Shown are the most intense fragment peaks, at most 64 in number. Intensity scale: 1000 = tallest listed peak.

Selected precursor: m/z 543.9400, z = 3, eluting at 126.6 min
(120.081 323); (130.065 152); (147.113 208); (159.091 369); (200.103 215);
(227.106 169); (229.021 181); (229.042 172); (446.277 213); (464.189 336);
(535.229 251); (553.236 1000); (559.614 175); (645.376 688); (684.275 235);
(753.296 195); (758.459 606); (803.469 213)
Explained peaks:
147.113	y1
446.277	y3
645.376	y5
758.459	y6
553.236	b6
684.275	b7
464.189	b5-H2O
535.229	b6-H2O
753.296	b8-H2O
200.103	internal-AQ
159.091	imm(W)
Best candidate: HGDATAMSTLAQWLK
Chance of being right: 90%
Modified residues: none
Precursor mass error: +0.1 ppm
Explained intensity: 76%
Cleavages seen: 6 of 14
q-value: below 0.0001
From protein: 26S proteasome non-ATPase regulatory subunit 1 (rpn-2, Q18115)
Residues: 430-444
Measured neutral mass: 1628.798 Da
Residues whose order the peaks leave open: H1-A6, S8-T9, A11-Q12, W13-L14

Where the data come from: The sample comes from Caenorhabditis elegans. Recorded for this sample: material: whole animals, neuronal proteins labelled by TurboID; genotype: pan-neuronal pkc-1(A160E) gain of function; pan-neuronal TurboID; time: young adult; extract: streptavidin-enriched proteins, total peptides. The sample was digested using trypsin. Instrument = Q Exactive HF; fragmentation = HCD.